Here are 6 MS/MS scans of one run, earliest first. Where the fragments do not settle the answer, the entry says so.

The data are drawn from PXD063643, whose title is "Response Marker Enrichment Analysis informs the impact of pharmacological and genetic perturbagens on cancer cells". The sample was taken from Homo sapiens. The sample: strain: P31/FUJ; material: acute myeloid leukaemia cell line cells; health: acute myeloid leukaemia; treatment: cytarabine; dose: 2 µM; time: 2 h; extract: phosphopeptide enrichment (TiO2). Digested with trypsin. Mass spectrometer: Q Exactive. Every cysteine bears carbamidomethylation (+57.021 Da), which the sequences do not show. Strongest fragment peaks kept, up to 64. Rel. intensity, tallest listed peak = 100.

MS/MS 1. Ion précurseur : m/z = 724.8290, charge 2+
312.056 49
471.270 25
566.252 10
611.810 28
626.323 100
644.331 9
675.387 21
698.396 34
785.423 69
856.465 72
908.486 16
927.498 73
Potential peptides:
1) GAS[Phospho]PEAASGGLPQAR (0.90)
Peaks accounted for: 927.498 y_10, 856.465 y_9, 785.423 y_8, 698.396 y_7, 611.810 y_13-H3PO4 2+, 471.270 y_4, 566.252 b_7-H3PO4

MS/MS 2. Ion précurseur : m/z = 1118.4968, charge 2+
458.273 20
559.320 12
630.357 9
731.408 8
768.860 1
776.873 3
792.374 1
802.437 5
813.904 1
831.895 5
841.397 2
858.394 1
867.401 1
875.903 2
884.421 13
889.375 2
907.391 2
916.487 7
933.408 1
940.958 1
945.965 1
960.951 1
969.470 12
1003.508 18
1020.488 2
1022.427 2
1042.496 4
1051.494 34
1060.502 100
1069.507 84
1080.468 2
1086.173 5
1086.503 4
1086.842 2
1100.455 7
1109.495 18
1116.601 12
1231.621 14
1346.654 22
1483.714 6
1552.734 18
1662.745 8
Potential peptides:
1) EAGLSQS[Phospho]HDDLSNATATPSVR (0.95)
Peaks accounted for: 1069.507 p-H3PO4 2+, 1346.654 y_13, 458.273 y_4, 1109.495 p-H2O 2+, 1003.508 y_10, 1552.734 y_15-H3PO4, 1231.621 y_12, 884.421 y_17-H3PO4 2+, 969.470 y_19-H3PO4 2+, 559.320 y_5, 1116.601 y_11, 630.357 y_6, 731.408 y_7, 916.487 y_9, 1483.714 y_14, 802.437 y_8, 776.873 y_15-H3PO4 2+, 1022.427 b_10-H3PO4, 907.391 b_9-H3PO4, 940.958 y_18-H3PO4 2+, 933.408 y_17 2+

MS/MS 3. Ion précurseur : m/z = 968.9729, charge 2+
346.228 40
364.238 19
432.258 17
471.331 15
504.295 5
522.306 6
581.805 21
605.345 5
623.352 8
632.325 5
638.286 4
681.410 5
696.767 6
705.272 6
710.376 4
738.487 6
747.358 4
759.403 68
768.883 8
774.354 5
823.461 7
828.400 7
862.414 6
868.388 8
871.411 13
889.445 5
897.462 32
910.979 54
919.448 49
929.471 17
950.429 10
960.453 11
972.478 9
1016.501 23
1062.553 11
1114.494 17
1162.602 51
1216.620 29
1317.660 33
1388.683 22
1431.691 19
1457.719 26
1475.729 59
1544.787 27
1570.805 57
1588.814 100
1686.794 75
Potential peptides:
1) HIISATSLSTS[Phospho]PTELGSR (0.90)
Peaks accounted for: 1588.814 y_16-H3PO4, 1686.794 y_16, 759.403 y_7, 1475.729 y_15-H3PO4, 346.228 b_3-H2O, 1317.660 y_13-H3PO4, 1216.620 y_12-H3PO4, 1016.501 y_10-H3PO4, 1388.683 y_14-H3PO4, 364.238 b_3, 929.471 y_9-H3PO4, 432.258 y_4, 1114.494 y_10, 960.453 p-NH3 2+, 623.352 b_6, 823.461 b_8, 522.306 b_5, 605.345 b_6-H2O, 504.295 b_5-H2O, 710.376 b_7

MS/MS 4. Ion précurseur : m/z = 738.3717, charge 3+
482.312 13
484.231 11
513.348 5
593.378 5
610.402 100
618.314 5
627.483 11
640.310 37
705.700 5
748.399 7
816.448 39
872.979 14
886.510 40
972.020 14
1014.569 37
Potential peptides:
1) TAS[Phospho]EINFDKLQFEPPLRK (0.85)
Peaks accounted for: 610.402 y_5, 886.510 y_7, 816.448 y_13 2+, 1014.569 y_8, 972.020 y_16-H3PO4 2+, 872.979 y_14 2+, 513.348 y_4, 593.378 y_5-NH3

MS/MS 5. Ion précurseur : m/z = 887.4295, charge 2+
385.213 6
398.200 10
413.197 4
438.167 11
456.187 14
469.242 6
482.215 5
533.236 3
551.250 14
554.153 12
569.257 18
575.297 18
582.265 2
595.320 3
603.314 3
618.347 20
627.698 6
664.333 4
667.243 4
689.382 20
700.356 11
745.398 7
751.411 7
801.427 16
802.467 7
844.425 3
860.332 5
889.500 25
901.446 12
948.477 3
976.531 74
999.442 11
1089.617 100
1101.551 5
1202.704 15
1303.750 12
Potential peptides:
1) SSS[Phospho]ETILSSLAGSDIVK (0.65)
2) SS[Phospho]SETILSSLAGSDIVK (0.15)
3) S[Phospho]SSETILSSLAGSDIVK (0.15)
The fragments leave the site open.
Peaks accounted for, taking the likeliest candidate: 1089.617 y_11, 976.531 y_10, 889.500 y_9, 618.347 y_6, 689.382 y_7, 1202.704 y_12, 1303.750 y_13, 554.153 b_5-H2O, 700.356 b_7-H3PO4, 802.467 y_8, 751.411 y_15-H3PO4 2+

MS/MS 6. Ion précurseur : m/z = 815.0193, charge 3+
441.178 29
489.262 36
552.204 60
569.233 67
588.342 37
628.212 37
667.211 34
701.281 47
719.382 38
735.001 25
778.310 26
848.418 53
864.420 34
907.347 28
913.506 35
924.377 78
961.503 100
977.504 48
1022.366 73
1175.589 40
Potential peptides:
1) QQDS[Phospho]QPEEVM[Oxidation]DVLEMVENVK (0.90)
Peaks accounted for: 961.503 y_8, 924.377 b_8-H3PO4, 1022.366 b_8, 569.233 b_5-H3PO4, 848.418 y_7, 1175.589 y_10, 719.382 y_6, 588.342 y_5, 489.262 y_4, 667.211 b_5, 441.178 b_4-H3PO4